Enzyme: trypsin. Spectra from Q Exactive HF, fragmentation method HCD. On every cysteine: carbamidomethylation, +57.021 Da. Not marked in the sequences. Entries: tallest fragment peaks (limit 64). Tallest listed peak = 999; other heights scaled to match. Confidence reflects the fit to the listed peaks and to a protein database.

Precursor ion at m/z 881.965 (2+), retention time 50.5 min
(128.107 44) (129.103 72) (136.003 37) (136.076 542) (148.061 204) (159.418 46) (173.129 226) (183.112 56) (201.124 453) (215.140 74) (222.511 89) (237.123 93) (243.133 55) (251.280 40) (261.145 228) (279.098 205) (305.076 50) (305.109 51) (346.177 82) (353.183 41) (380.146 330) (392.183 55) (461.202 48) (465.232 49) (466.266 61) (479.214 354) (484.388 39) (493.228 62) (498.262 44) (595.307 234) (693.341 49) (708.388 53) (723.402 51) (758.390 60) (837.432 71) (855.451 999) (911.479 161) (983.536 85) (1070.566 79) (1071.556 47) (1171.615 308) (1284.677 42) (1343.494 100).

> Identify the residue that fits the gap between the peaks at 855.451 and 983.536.
Gap 128.085: lysine (K), residue mass 128.095.

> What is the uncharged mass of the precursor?
The calculation (m/z − 1.00728) × 2 returns 1761.915 Da.

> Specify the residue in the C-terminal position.
Glutamate, i.e. E.

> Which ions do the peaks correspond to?
y1 +E = 148.06 | y2 +L = 261.15 | y7 = 758.39 | y8 +P = 855.45 | y9 +K = 983.54 | y10 +S = 1070.57 | y11 +T = 1171.62 | b2 +VT = 201.12 | b4 +YD = 479.21 | b6 +IT = 693.34 | y2-H2O = 243.13 | y8-H2O = 837.43 | b2-H2O = 183.11 | b3-H2O = 346.18 | b4-H2O = 461.20 | a2 = 173.13 | int. IT = 215.14 | int. YD = 279.10 | int. PPGT = 353.18 | int. TYD = 380.15 | int. YDI = 392.18 | int. PPGTI = 466.27 | int. TYDI = 493.23 | int. PPGTIE = 595.31 | imm. Y = 136.08

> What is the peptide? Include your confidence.
- VTYDITSKPPGTIELE | 0.99